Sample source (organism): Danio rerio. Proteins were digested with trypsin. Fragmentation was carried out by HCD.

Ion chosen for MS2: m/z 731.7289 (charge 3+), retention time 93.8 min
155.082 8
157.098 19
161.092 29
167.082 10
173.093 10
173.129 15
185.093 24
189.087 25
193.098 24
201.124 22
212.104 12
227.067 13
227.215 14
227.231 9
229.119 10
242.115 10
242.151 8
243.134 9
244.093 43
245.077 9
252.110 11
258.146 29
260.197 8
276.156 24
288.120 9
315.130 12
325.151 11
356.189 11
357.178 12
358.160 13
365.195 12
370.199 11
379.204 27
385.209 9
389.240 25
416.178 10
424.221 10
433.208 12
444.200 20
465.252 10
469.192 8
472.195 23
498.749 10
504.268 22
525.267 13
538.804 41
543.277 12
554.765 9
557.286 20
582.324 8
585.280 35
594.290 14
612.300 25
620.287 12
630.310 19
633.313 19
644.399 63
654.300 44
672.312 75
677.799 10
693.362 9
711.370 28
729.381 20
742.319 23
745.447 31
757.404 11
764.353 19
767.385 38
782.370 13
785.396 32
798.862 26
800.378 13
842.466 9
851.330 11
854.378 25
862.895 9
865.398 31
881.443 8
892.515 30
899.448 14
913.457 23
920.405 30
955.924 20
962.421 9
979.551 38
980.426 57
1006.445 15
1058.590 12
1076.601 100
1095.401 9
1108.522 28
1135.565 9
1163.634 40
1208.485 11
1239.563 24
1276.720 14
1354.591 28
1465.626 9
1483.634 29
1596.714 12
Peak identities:
260.197	y2 +IK
644.399	y6
745.447	y7 +T
892.515	y8 +F
979.551	y9 +S
1076.601	y10 +P
538.804	y10++
1163.634	y11 +S
582.324	y11++
1276.720	y12 +L
189.087	b2 +TS
630.310	b7
1058.590	y10-H2O
325.151	b4-H2O
612.300	b7-H2O
800.378	b9-H2O
899.448	b10-H2O
161.092	a2
258.146	a3
242.115	int SPG
385.209	int LSPS
433.208	int PSFT
543.277	int PGSTVT
Putative peptide: TSPGSTVTSVLSPSFTPTSVIK, highly likely
Modifications: none
Formula: C97H161N23O34
Calculated mass: 2192.1576 Da
Mass error: +3.3 ppm
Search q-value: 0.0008
Another precursor seems to contribute: GYNHLSIQTADQLEDMKDTMEDLEK/4 at m/z 731.84, with y2 276.156, y3 389.240, b4 472.195, y4 504.268, b5 585.280, y5 633.313, b6 672.312, y6 764.353, b7 785.396, y7 865.398, b8 913.457, y8 980.426, y9 1108.522, y10 1239.563, y11 1354.591, y12 1483.634, y13 1596.714